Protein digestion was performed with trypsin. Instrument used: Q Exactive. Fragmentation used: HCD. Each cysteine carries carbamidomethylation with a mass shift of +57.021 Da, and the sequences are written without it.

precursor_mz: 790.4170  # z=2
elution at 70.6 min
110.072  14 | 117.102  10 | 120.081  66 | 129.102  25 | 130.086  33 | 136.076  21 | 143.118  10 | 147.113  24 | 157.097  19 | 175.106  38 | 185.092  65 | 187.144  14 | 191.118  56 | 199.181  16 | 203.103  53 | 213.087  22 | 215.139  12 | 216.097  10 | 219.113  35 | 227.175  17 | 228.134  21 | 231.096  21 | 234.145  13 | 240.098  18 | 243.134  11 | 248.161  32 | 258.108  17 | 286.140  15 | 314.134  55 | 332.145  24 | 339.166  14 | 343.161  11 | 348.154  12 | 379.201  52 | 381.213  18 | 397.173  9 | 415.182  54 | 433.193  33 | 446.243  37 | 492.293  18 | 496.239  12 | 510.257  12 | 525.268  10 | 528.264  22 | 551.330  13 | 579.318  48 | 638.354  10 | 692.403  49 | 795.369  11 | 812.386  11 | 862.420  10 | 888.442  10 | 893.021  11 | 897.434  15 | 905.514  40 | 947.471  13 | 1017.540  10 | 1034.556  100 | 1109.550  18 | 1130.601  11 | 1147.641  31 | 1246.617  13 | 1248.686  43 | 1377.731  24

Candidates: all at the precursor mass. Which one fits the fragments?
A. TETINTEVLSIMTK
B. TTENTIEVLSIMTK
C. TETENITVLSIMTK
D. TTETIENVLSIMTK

Selected: D, TTETIENVLSIMTK. How many b and y ions match? 10 for A, 11 for B, 10 for C and 13 for D.

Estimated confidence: very strong
Fragment matches: y9 at 1034.56 | b2-H2O at 185.09 | b3-H2O at 314.13 | b4-H2O at 415.18 | b2 at 203.10 | y3 at 379.20 | y6 at 692.40 | y5 at 579.32 | y11 at 1248.69 | y8 at 905.51 | a2 at 175.11 | b4 at 433.19 | y1-NH3 at 130.09 | y2 at 248.16 | y10 at 1147.64 | y1-H2O at 129.10 | y12 at 1377.73 | y1 at 147.11 | b3 at 332.15 | b5-H2O at 528.26 | int. TE-H2O at 213.09 | int. TE at 231.10 | int. TI-CO at 187.14 | int. TI at 215.14 | int. ENV at 343.16 | int. IE at 243.13